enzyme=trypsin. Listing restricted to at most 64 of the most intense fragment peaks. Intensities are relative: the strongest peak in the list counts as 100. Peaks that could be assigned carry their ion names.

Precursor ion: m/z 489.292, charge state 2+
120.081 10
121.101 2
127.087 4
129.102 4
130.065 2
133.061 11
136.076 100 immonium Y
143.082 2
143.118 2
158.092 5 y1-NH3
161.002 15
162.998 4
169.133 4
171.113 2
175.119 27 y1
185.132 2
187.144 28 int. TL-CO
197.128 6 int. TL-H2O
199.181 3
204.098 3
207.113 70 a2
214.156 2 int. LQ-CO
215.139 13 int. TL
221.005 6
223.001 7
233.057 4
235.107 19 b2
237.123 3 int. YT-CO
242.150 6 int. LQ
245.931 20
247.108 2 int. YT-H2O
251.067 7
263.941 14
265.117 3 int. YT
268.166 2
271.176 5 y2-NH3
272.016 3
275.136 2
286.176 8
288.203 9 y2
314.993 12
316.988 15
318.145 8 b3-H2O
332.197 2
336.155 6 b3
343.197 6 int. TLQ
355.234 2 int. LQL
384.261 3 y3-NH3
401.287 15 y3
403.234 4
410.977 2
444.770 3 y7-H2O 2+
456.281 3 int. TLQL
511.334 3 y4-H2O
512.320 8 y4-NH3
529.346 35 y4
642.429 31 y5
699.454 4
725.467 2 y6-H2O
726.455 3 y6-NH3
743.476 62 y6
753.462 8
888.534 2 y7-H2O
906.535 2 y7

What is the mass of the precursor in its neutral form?
976.569 Da. Working: subtract the proton mass 1.00728 from the m/z, then multiply by 2.

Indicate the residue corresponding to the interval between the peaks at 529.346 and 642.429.
Taking the difference yields 113.083, in agreement with leucine or isoleucine (L/I), residue mass 113.084.

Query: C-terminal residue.
The residue is arginine (R).

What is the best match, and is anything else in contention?
AYTLQLIR
Estimated confidence: 99%